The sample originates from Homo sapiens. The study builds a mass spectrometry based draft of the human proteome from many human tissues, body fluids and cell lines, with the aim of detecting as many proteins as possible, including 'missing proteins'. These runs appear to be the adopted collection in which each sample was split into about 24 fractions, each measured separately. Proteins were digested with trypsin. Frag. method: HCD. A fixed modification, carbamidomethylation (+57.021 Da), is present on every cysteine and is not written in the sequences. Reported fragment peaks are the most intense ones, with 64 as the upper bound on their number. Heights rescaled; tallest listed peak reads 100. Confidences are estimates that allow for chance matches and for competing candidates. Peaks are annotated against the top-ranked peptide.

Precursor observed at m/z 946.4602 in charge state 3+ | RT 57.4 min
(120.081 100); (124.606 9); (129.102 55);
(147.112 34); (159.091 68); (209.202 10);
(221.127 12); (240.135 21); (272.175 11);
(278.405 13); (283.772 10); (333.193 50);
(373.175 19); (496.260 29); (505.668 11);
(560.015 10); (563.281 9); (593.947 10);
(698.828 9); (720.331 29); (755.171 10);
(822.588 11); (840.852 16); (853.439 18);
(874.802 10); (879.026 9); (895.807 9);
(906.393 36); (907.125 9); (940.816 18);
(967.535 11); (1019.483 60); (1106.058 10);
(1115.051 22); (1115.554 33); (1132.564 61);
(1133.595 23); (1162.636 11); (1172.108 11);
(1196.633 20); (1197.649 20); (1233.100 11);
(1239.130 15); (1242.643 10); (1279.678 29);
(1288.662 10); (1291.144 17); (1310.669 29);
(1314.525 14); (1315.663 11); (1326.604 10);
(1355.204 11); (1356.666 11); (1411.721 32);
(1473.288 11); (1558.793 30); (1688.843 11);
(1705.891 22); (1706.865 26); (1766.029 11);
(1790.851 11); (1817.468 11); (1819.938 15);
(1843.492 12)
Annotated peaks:
m/z 147.112: y(1) +K
m/z 333.193: y(2) +W
m/z 496.260: y(3) +Y
m/z 1233.100: y(19)^2+
m/z 373.175: b(3) +KED
m/z 720.331: b(6) +FAE
m/z 906.393: b(7) +W
m/z 1019.483: b(8) +L
m/z 1132.564: b(9) +L
m/z 129.102: y(1)-H2O
m/z 1115.051: y(17)-H2O^2+
m/z 240.135: b(2)-H2O
m/z 1115.554: b(9)-NH3
m/z 120.081: imm(F)
m/z 159.091: imm(W)
ID: KEDFAEWLLFFTNTENKDIYWK (very likely, 90%)
Elemental formula: C136H189N29O38
Error: -5.7 ppm
Bond coverage: 8 of 21
Source protein: Calcium uptake protein 2, mitochondrial (MICU2, Q8IYU8)
Order not fixed by the main ion series: K1-D3, F4-E6, F10-I19